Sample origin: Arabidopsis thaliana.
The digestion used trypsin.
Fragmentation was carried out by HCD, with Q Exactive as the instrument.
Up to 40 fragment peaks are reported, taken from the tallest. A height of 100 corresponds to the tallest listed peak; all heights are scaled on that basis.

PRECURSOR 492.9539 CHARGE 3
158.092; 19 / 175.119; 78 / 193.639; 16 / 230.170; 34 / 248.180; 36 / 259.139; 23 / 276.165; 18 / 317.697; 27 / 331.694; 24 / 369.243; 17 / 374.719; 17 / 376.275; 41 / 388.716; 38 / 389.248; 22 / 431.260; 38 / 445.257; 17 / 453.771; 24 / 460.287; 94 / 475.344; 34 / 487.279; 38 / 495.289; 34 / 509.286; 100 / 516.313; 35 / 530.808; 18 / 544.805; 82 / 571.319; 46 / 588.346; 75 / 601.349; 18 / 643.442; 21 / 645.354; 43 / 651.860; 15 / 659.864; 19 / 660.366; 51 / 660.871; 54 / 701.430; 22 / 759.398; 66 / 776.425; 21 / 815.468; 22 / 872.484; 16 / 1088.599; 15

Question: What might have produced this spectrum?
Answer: [+229.1629]-RFENLQALTR
Match confidence: 0.99
Runners-up: none close

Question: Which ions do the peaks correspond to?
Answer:
m/z 175.12: y1 +R
m/z 276.17: y2 +T
m/z 389.25: y3 +L
m/z 460.29: y4 +A
m/z 588.35: y5 +Q
m/z 701.43: y6 +L
m/z 815.47: y7 +N
m/z 193.64: b1²⁺ +[+229.1629]-R
m/z 331.69: b3²⁺ +FE
m/z 776.43: b4 +N
m/z 388.72: b4²⁺
m/z 445.26: b5²⁺ +L
m/z 509.29: b6²⁺ +Q
m/z 1088.60: b7 +A
m/z 544.81: b7²⁺
m/z 601.35: b8²⁺ +L
m/z 158.09: y1-NH3
m/z 259.14: y2-NH3
m/z 571.32: y5-NH3
m/z 516.31: b2-NH3
m/z 645.35: b3-NH3
m/z 759.40: b4-NH3
m/z 872.48: b5-NH3
m/z 487.28: p-NH3³⁺
m/z 230.17: whole tag

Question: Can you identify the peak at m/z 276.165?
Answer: What appears at m/z 276.165 is y2, namely the last 2 residues (TR), charge 1+.

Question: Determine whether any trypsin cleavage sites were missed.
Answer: Yes; the enzyme missed 1, after R1.

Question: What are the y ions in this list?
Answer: y1, y2, y3, y4, y5, y6 and y7.

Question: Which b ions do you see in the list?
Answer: b1, b3, b4, b5, b6, b7 and b8.